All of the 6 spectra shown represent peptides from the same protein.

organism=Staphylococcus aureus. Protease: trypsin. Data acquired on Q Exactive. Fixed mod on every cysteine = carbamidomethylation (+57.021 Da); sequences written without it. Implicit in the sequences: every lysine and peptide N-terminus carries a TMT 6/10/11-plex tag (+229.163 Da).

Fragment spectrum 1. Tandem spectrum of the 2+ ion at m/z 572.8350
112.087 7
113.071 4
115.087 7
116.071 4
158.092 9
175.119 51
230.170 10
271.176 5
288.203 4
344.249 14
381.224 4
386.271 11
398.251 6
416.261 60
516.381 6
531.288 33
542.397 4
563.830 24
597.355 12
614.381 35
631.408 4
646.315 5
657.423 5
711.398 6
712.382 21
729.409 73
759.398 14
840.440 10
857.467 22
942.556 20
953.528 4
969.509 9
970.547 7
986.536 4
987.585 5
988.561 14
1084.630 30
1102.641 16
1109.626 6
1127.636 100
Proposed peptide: RIDDQLR [0.99]
Fragment matches:
immonium R-NH3 112.09
y1-NH3 158.09
y1 175.12
cleaved tag 230.17
y2-NH3 271.18
y2 288.20
b1 386.27
y3-H2O 398.25
y3 416.26
y4 531.29
parent-H2O++ 563.83
b3-NH3 597.36
b3 614.38
y5 646.32
b4-H2O 711.40
b4-NH3 712.38
b4 729.41
y6 759.40
b5-NH3 840.44
b5 857.47
a6 942.56
b6-NH3 953.53
b6 970.55

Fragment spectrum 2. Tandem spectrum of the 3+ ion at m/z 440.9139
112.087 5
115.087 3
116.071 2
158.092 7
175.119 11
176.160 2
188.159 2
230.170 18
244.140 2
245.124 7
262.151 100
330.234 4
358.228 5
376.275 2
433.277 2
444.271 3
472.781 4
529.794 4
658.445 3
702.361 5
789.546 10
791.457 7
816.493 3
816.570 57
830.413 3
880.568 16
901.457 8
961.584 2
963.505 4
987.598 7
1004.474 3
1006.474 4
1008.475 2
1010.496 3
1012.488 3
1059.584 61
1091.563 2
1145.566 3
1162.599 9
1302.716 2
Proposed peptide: QGDKGDSR [0.99]
Fragment matches:
immonium R-NH3 112.09
y1-NH3 158.09
y1 175.12
cleaved tag 230.17
y2-H2O 244.14
y2-NH3 245.12
y2 262.15
a1 330.23
b1 358.23
b4++ 444.27
b5++ 472.78
y5 791.46
y7 963.51
b6 1059.58

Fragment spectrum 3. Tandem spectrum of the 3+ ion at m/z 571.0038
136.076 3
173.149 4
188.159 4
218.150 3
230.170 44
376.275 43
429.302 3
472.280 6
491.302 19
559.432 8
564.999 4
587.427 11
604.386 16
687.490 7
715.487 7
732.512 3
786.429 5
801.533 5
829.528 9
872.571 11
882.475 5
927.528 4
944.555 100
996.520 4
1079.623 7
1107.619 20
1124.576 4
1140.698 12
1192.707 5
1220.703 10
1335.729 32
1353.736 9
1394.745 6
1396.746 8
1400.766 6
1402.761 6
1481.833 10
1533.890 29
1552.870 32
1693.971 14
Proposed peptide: KQNDYLDK [0.99]
Fragment matches:
immonium Y 136.08
cleaved tag 230.17
y1 376.28
y2 491.30
a1 559.43
parent-H2O+++ 565.00
b1 587.43
y3 604.39
a2 687.49
b2 715.49
a3 801.53
b3 829.53
y5 882.48
b4-NH3 927.53
b4 944.56
y6 996.52
a5 1079.62
b5 1107.62
y7 1124.58
a6 1192.71
b6 1220.70
b7 1335.73

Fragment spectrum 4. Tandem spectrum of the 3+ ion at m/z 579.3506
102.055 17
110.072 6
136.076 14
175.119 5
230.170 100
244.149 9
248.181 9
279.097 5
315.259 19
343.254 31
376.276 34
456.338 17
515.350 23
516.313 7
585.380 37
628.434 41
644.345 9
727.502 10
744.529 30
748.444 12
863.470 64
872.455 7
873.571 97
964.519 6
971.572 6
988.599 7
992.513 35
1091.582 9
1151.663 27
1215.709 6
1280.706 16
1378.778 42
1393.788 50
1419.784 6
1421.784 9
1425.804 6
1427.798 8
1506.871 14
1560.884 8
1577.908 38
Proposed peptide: ILEYDEVLRK [0.99]
Fragment matches:
immonium E 102.06
immonium Y 136.08
cleaved tag 230.17
internal-YD 279.10
a1 315.26
b1 343.25
y1 376.28
b2 456.34
y2-NH3 515.35
b3 585.38
y3-NH3 628.43
y4-NH3 727.50
y4 744.53
b4 748.44
b5 863.47
y5 873.57
a6 964.52
y6-NH3 971.57
y6 988.60
b6 992.51
b7 1091.58
y7 1151.66
y8 1280.71
y9 1393.79

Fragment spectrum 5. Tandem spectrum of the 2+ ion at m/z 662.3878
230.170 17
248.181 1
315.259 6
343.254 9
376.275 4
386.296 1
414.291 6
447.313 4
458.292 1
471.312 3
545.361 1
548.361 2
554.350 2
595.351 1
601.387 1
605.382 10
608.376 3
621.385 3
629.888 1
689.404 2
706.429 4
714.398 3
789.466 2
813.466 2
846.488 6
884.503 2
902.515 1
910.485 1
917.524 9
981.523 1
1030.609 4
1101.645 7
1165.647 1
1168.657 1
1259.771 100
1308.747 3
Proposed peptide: LAGM(ox)TGTAK [0.99]
Fragment matches:
cleaved tag 230.17
a1 315.26
b1 343.25
y1 376.28
a2 386.30
b2 414.29
y2 447.31
b3 471.31
y3 548.36
b4-CH4SO 554.35
y4 605.38
y5-NH3 689.40
y5 706.43
y6-CH4SO 789.47
b7-CH4SO 813.47
y7-CH4SO 846.49
b8-CH4SO 884.50
y7 910.49
y8-CH4SO 917.52
y8 981.52

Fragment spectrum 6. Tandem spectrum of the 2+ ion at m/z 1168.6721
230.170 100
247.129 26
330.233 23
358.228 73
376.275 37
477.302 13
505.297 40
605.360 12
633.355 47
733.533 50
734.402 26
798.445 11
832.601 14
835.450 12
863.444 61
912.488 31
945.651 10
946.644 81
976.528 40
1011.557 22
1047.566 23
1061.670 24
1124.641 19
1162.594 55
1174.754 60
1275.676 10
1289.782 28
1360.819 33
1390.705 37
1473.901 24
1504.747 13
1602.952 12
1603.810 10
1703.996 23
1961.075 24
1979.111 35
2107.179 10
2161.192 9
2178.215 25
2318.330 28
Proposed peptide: QFQTELADIDNVKK [0.99]
Fragment matches:
cleaved tag 230.17
a1 330.23
b1 358.23
y1 376.28
a2 477.30
b2 505.30
a3 605.36
b3 633.36
y2 733.53
b4 734.40
y3 832.60
a5 835.45
b5 863.44
y4 946.64
b6 976.53
b7 1047.57
y5 1061.67
b8 1162.59
y6 1174.75
b9 1275.68
y7 1289.78
y8 1360.82
b10 1390.71
y9 1473.90
b11 1504.75
y10 1602.95
b12 1603.81
y11 1704.00
b13 1961.08
y13 1979.11

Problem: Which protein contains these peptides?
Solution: Protein translocase subunit SecA 1 (secA1, Q99VM2).

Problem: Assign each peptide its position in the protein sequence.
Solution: QFQTELADIDNVKK (46-59), KQNDYLDK (59-66), LAGMTGTAK (373-381), RIDDQLR (523-529), QGDKGDSR (535-542), ILEYDEVLRK (602-611).

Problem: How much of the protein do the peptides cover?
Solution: 55 of 843 residues covered (7%).